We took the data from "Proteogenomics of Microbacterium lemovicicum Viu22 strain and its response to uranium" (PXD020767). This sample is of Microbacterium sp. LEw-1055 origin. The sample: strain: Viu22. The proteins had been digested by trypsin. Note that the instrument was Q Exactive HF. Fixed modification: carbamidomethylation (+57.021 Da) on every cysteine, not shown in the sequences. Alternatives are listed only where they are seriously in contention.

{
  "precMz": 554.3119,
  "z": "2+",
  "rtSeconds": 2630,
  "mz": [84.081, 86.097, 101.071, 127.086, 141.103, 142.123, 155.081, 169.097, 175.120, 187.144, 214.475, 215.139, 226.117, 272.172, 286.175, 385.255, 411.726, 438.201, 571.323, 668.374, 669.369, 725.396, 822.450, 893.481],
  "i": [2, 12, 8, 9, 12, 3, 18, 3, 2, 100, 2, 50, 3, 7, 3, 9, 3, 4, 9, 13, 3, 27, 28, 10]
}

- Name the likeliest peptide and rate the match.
  TIAPGPGEIPR - near certain

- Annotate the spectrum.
  imm(L/I) (86.097); internal-PG-CO (127.086); internal-AP-CO (141.103); internal-PG (155.081); internal-AP (169.097); y1 (175.120); a2 (187.144); b2 (215.139); internal-APG (226.117); y2 (272.172); b3 (286.175); y3 (385.255); y8(2+) (411.726); internal-PGPGE (438.201); y5 (571.323); y6 (668.374); y7 (725.396); y8 (822.450); y9 (893.481)